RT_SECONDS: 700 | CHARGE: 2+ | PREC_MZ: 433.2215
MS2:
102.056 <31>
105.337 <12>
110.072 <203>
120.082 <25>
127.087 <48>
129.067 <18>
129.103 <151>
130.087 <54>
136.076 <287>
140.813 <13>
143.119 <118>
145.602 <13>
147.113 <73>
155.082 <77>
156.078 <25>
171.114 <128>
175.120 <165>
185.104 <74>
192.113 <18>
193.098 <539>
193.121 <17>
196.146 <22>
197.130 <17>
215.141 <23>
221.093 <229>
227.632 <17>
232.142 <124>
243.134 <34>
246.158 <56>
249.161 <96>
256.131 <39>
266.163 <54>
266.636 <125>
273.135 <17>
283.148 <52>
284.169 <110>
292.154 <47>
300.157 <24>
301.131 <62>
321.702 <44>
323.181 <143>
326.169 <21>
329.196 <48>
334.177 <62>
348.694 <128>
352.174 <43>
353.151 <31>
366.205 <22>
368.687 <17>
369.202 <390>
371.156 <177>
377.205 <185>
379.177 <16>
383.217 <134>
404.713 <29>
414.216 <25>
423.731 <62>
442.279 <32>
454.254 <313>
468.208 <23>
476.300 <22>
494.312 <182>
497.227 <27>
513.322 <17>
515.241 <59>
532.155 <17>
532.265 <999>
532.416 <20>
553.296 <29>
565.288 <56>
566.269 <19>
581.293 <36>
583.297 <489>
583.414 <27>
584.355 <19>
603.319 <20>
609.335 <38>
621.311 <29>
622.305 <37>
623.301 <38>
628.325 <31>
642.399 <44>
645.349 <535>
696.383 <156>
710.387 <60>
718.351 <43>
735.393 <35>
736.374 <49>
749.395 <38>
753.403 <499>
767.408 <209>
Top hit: GYIYHGR
Est. probability: 95%
Mods: none | Molecular formula: C40H56N12O10 | Share of listed intensity explained: 45% | Bonds covered: 6 of 6 | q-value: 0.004 | Precursor neutral mass: 864.428 Da | Peptide ends: one end was not made by the enzyme
Peak assignments: imm(H) 110.072, imm(Y) 136.076, y1 175.120, a2 193.098, b2 221.093, y2 232.142, y4^2 266.636, int. YH-CO 273.135, int. YH 301.131, y5^2 323.181, b3 334.177, y3-NH3 352.174, y3 369.202, y6^2 404.713, int. IYH 414.216, y4-NH3 515.241, y4 532.265, y5-NH3 628.325, y5 645.349

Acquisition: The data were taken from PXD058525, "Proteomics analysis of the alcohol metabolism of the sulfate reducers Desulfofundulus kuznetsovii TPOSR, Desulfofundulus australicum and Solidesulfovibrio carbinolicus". Label-free proteomics of sulfate-reducing bacteria grown on different alcohols as electron donors, with lactate as a non-alcohol control, to identify the alcohol dehydrogenases and aldehyde oxidoreductases used. Desulfofundulus kuznetsovii TPOSR was grown on methanol, ethanol, propanediols, butanol, pentanol and heptanol, with and without cobalt and vitamin B12. Desulfofundulus australicum and Solidesulfovibrio carbinolicus were grown on methanol, ethanol and lactate, in biological triplicates. Conditions of this sample: material: cells; genotype: wild type; treatment: electron donor: methanol; dose: 20 mM; medium: sulfate basal medium with cobalt and vitamin B12; time: mid-exponential phase. The proteins underwent trypsin digestion. Peptides were fragmented with HCD and the spectra were recorded on Orbitrap Exploris 480.